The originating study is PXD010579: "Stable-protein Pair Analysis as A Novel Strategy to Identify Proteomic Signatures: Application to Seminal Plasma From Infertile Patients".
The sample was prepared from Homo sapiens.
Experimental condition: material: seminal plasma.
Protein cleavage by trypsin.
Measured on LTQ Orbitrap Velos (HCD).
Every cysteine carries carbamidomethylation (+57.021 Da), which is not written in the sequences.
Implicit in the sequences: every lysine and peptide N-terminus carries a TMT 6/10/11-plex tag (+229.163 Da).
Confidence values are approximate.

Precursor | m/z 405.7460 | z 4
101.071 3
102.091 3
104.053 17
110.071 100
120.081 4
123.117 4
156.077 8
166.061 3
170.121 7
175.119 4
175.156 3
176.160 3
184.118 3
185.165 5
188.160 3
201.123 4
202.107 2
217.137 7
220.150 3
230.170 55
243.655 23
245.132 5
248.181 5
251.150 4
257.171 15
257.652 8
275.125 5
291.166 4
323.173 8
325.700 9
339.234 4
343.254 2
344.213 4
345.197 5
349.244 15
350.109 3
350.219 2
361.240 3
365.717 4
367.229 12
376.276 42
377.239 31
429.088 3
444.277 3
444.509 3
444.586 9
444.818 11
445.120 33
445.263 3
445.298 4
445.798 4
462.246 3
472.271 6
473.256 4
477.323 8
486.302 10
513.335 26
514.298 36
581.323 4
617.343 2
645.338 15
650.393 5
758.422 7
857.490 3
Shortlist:
  FHMIVIHHK	confident
Chemical formula: C71[13C]8H124N18[15N]2O14S; Protein's organism: Homo sapiens; Precursor neutral mass: 1618.955 Da
Peak assignments: 376.28 is y1, 513.34 is y2, 257.17 is y2 2+, 650.39 is y3, 325.70 is y3 2+, 377.24 is b1, 514.30 is b2, 257.65 is b2 2+, 645.34 is b3, 323.17 is b3 2+, 758.42 is b4, 857.49 is b5, 349.24 is a1, 486.30 is a2, 617.34 is a3, 217.14 is internal MI-CO, 245.13 is internal MI, 251.15 is internal IH, 275.13 is internal HH, 350.22 is internal VIH, 104.05 is Imm-M, 110.07 is Imm-H, 120.08 is Imm-F, 230.17 is tag ion